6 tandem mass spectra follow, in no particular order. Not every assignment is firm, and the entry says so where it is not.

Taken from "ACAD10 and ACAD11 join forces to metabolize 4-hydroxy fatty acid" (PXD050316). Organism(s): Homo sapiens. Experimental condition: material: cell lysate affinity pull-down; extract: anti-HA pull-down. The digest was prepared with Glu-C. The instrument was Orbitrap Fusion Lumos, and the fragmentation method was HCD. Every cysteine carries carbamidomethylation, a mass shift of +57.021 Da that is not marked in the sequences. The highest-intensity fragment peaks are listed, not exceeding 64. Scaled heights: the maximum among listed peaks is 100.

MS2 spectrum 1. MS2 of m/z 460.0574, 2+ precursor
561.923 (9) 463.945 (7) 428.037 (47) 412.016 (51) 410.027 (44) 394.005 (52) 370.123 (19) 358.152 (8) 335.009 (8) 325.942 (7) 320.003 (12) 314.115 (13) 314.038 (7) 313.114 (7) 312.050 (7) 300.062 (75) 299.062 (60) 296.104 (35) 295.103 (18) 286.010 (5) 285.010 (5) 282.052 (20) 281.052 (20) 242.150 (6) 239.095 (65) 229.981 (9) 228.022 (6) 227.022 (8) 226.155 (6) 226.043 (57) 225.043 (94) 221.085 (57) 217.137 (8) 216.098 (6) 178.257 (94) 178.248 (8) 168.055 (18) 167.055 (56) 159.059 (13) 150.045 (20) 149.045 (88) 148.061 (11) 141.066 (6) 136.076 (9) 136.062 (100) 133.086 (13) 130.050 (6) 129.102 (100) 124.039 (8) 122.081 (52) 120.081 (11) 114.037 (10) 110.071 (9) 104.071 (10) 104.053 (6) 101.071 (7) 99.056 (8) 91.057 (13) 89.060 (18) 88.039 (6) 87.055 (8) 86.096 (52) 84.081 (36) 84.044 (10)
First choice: unidentified

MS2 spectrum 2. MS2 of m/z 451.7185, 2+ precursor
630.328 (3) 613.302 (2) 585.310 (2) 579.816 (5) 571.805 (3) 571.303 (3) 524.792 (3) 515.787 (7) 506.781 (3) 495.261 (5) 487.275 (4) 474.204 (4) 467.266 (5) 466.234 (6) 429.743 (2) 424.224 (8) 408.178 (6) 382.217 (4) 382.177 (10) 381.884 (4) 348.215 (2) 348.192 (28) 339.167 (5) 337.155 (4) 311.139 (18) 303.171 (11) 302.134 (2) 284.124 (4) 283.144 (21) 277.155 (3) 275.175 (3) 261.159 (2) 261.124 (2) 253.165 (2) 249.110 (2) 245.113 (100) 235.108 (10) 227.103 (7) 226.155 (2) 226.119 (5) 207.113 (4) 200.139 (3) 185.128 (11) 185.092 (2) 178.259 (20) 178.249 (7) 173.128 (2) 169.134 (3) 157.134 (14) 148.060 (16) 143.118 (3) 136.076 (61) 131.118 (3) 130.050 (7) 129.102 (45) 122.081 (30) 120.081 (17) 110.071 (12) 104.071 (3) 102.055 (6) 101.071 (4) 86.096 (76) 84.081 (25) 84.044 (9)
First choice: LAYFYPE
Chance of being right: 0.85
Explained intensity: 62% | Bond coverage: 5 of 6 | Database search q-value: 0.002 | Species: Bos taurus
Peak identities:
630.328 (3)[unassigned] 613.302 (2)[unassigned] 585.310 (2)[unassigned] 579.816 (5)[unassigned] 571.805 (3)[unassigned] 571.303 (3)[unassigned] 524.792 (3)[unassigned] 515.787 (7)[unassigned] 506.781 (3)[unassigned] 495.261 (5)[b4] 487.275 (4)[unassigned] 474.204 (4)[int. YFY] 467.266 (5)[a4] 466.234 (6)[unassigned] 429.743 (2)[unassigned] 424.224 (8)[unassigned] 408.178 (6)[y3] 382.217 (4)[unassigned] 382.177 (10)[int. AYF] 381.884 (4)[unassigned] 348.215 (2)[unassigned] 348.192 (28)[b3] 339.167 (5)[unassigned] 337.155 (4)[unassigned] 311.139 (18)[int. YF] 303.171 (11)[unassigned] 302.134 (2)[unassigned] 284.124 (4)[unassigned] 283.144 (21)[int. YF-CO] 277.155 (3)[unassigned] 275.175 (3)[unassigned] 261.159 (2)[unassigned] 261.124 (2)[int. YP] 253.165 (2)[unassigned] 249.110 (2)[unassigned] 245.113 (100)[y2] 235.108 (10)[int. AY] 227.103 (7)[y2-H2O] 226.155 (2)[unassigned] 226.119 (5)[unassigned] 207.113 (4)[int. AY-CO] 200.139 (3)[unassigned] 185.128 (11)[b2] 185.092 (2)[unassigned] 178.259 (20)[unassigned] 178.249 (7)[unassigned] 173.128 (2)[unassigned] 169.134 (3)[unassigned] 157.134 (14)[a2] 148.060 (16)[y1] 143.118 (3)[unassigned] 136.076 (61)[Imm-Y] 131.118 (3)[unassigned] 130.050 (7)[y1-H2O] 129.102 (45)[unassigned] 122.081 (30)[unassigned] 120.081 (17)[Imm-F] 110.071 (12)[unassigned] 104.071 (3)[unassigned] 102.055 (6)[Imm-E] 101.071 (4)[unassigned] 86.096 (76)[Imm-L/I] 84.081 (25)[unassigned] 84.044 (9)[Imm-E-H2O]

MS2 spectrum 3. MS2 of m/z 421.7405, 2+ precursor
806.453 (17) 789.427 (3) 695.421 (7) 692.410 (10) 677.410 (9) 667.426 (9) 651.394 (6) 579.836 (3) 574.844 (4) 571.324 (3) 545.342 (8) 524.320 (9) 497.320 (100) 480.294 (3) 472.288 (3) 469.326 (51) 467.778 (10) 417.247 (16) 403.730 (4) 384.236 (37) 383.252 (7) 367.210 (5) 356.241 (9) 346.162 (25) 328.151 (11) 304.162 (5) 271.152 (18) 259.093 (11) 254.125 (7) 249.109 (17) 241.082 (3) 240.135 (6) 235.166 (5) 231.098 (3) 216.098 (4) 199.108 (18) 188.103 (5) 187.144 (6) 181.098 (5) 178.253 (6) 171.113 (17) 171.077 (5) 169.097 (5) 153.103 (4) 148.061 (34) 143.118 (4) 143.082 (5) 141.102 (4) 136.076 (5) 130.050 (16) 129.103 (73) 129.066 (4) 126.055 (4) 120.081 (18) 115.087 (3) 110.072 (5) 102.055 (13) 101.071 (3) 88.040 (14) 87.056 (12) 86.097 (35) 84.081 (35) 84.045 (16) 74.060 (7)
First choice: NRLIPTE
Chance of being right: 0.90
Explained intensity: 58% | Bond coverage: 5 of 6 | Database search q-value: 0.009 | Species: Homo sapiens
Peak identities:
806.453 (17)[unassigned] 789.427 (3)[unassigned] 695.421 (7)[b6] 692.410 (10)[unassigned] 677.410 (9)[b6-H2O] 667.426 (9)[a6] 651.394 (6)[unassigned] 579.836 (3)[unassigned] 574.844 (4)[unassigned] 571.324 (3)[unassigned] 545.342 (8)[unassigned] 524.320 (9)[unassigned] 497.320 (100)[b4] 480.294 (3)[b4-NH3] 472.288 (3)[unassigned] 469.326 (51)[a4] 467.778 (10)[unassigned] 417.247 (16)[unassigned] 403.730 (4)[unassigned] 384.236 (37)[b3] 383.252 (7)[unassigned] 367.210 (5)[b3-NH3] 356.241 (9)[a3] 346.162 (25)[y3] 328.151 (11)[y3-H2O] 304.162 (5)[unassigned] 271.152 (18)[b2] 259.093 (11)[unassigned] 254.125 (7)[b2-NH3] 249.109 (17)[y2] 241.082 (3)[unassigned] 240.135 (6)[unassigned] 235.166 (5)[unassigned] 231.098 (3)[y2-H2O] 216.098 (4)[unassigned] 199.108 (18)[int. PT] 188.103 (5)[unassigned] 187.144 (6)[unassigned] 181.098 (5)[int. PT-H2O] 178.253 (6)[unassigned] 171.113 (17)[int. PT-CO] 171.077 (5)[unassigned] 169.097 (5)[unassigned] 153.103 (4)[unassigned] 148.061 (34)[y1] 143.118 (4)[unassigned] 143.082 (5)[unassigned] 141.102 (4)[unassigned] 136.076 (5)[unassigned] 130.050 (16)[y1-H2O] 129.103 (73)[unassigned] 129.066 (4)[unassigned] 126.055 (4)[unassigned] 120.081 (18)[unassigned] 115.087 (3)[unassigned] 110.072 (5)[unassigned] 102.055 (13)[Imm-E] 101.071 (3)[unassigned] 88.040 (14)[unassigned] 87.056 (12)[a1] 86.097 (35)[Imm-L/I] 84.081 (35)[unassigned] 84.045 (16)[Imm-E-H2O] 74.060 (7)[Imm-T]

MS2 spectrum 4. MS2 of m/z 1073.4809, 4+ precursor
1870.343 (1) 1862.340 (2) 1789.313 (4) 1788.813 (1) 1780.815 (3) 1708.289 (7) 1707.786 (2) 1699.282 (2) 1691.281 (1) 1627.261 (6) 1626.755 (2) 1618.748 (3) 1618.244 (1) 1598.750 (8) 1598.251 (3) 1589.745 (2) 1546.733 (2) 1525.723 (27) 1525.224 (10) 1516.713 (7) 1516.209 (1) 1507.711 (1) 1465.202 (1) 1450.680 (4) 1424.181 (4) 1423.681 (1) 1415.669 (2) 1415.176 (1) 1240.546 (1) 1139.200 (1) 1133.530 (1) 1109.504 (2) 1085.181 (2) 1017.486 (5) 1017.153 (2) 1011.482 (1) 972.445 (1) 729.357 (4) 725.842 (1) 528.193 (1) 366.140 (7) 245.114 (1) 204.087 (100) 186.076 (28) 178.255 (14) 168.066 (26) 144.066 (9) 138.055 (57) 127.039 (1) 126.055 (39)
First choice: unidentified

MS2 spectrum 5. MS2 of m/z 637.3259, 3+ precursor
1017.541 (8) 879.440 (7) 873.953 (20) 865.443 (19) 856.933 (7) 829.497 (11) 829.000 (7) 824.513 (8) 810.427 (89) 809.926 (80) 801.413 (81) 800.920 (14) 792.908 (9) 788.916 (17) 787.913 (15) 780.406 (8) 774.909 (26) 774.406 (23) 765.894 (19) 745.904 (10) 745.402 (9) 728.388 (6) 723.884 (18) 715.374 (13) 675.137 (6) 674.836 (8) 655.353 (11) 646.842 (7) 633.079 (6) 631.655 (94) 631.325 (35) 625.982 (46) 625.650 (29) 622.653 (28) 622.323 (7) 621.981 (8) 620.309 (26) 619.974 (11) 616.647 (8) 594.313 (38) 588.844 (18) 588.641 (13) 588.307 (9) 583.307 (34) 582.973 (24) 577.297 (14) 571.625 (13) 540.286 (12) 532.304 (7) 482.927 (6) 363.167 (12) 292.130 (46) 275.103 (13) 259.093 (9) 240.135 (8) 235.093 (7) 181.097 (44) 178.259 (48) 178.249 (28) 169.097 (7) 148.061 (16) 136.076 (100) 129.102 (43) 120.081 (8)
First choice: YQATHGSRLRRTSTFE
Chance of being right: 0.90
Explained intensity: 59% | Bond coverage: 6 of 15 | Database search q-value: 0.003 | Species: Homo sapiens
Peak identities:
1017.541 (8)[unassigned] 879.440 (7)[y7-NH3] 873.953 (20)[y15^2] 865.443 (19)[y15-NH3^2] 856.933 (7)[unassigned] 829.497 (11)[unassigned] 829.000 (7)[unassigned] 824.513 (8)[unassigned] 810.427 (89)[y14^2 isotope] 809.926 (80)[y14^2] 801.413 (81)[y14-NH3^2] 800.920 (14)[y14-H2O^2] 792.908 (9)[unassigned] 788.916 (17)[unassigned] 787.913 (15)[unassigned] 780.406 (8)[unassigned] 774.909 (26)[y13^2 isotope] 774.406 (23)[y13^2] 765.894 (19)[y13-NH3^2] 745.904 (10)[unassigned] 745.402 (9)[unassigned] 728.388 (6)[unassigned] 723.884 (18)[y12^2] 715.374 (13)[y12-NH3^2] 675.137 (6)[unassigned] 674.836 (8)[unassigned] 655.353 (11)[y11^2] 646.842 (7)[y11-NH3^2] 633.079 (6)[unassigned] 631.655 (94)[prec-NH3^3] 631.325 (35)[prec-H2O^3] 625.982 (46)[unassigned] 625.650 (29)[unassigned] 622.653 (28)[unassigned] 622.323 (7)[unassigned] 621.981 (8)[unassigned] 620.309 (26)[unassigned] 619.974 (11)[unassigned] 616.647 (8)[unassigned] 594.313 (38)[unassigned] 588.844 (18)[unassigned] 588.641 (13)[unassigned] 588.307 (9)[unassigned] 583.307 (34)[y15^3 isotope] 582.973 (24)[y15^3] 577.297 (14)[b10-NH3^2] 571.625 (13)[unassigned] 540.286 (12)[y14^3] 532.304 (7)[unassigned] 482.927 (6)[unassigned] 363.167 (12)[b3] 292.130 (46)[b2] 275.103 (13)[b2-NH3] 259.093 (9)[unassigned] 240.135 (8)[unassigned] 235.093 (7)[unassigned] 181.097 (44)[unassigned] 178.259 (48)[unassigned] 178.249 (28)[unassigned] 169.097 (7)[unassigned] 148.061 (16)[y1] 136.076 (100)[Imm-Y] 129.102 (43)[unassigned] 120.081 (8)[Imm-F]

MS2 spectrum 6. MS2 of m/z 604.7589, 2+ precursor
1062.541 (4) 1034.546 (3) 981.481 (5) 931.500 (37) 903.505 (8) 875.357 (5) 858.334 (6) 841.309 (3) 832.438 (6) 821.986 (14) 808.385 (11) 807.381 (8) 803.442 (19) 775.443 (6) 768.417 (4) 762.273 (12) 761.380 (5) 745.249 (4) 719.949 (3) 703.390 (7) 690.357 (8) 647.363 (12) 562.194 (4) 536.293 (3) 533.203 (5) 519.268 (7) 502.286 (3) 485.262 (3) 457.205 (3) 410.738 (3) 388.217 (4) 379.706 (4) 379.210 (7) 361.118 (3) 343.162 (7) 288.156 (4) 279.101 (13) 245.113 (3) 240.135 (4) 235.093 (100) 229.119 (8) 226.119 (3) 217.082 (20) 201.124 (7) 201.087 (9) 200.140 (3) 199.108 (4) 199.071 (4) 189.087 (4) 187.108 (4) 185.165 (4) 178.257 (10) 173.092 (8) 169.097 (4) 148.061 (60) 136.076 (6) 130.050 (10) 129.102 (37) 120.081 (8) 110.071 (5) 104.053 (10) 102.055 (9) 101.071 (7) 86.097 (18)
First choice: AESNMNDLVSE
Chance of being right: 0.98
Explained intensity: 49% | Bond coverage: 6 of 10 | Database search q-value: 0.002
Peak identities:
1062.541 (4)[unassigned] 1034.546 (3)[unassigned] 981.481 (5)[unassigned] 931.500 (37)[unassigned] 903.505 (8)[unassigned] 875.357 (5)[b8] 858.334 (6)[b8-NH3] 841.309 (3)[unassigned] 832.438 (6)[unassigned] 821.986 (14)[unassigned] 808.385 (11)[unassigned] 807.381 (8)[unassigned] 803.442 (19)[unassigned] 775.443 (6)[unassigned] 768.417 (4)[unassigned] 762.273 (12)[b7] 761.380 (5)[unassigned] 745.249 (4)[b7-NH3] 719.949 (3)[unassigned] 703.390 (7)[unassigned] 690.357 (8)[unassigned] 647.363 (12)[unassigned] 562.194 (4)[unassigned] 536.293 (3)[unassigned] 533.203 (5)[b5] 519.268 (7)[unassigned] 502.286 (3)[unassigned] 485.262 (3)[unassigned] 457.205 (3)[unassigned] 410.738 (3)[unassigned] 388.217 (4)[unassigned] 379.706 (4)[unassigned] 379.210 (7)[unassigned] 361.118 (3)[int. MND] 343.162 (7)[int. NDL] 288.156 (4)[unassigned] 279.101 (13)[unassigned] 245.113 (3)[unassigned] 240.135 (4)[unassigned] 235.093 (100)[y2] 229.119 (8)[int. DL] 226.119 (3)[unassigned] 217.082 (20)[y2-H2O] 201.124 (7)[int. DL-CO] 201.087 (9)[b2] 200.140 (3)[unassigned] 199.108 (4)[unassigned] 199.071 (4)[unassigned] 189.087 (4)[unassigned] 187.108 (4)[int. VS] 185.165 (4)[unassigned] 178.257 (10)[unassigned] 173.092 (8)[a2] 169.097 (4)[int. VS-H2O] 148.061 (60)[y1] 136.076 (6)[unassigned] 130.050 (10)[y1-H2O] 129.102 (37)[unassigned] 120.081 (8)[unassigned] 110.071 (5)[unassigned] 104.053 (10)[Imm-M] 102.055 (9)[Imm-E] 101.071 (7)[unassigned] 86.097 (18)[Imm-L/I]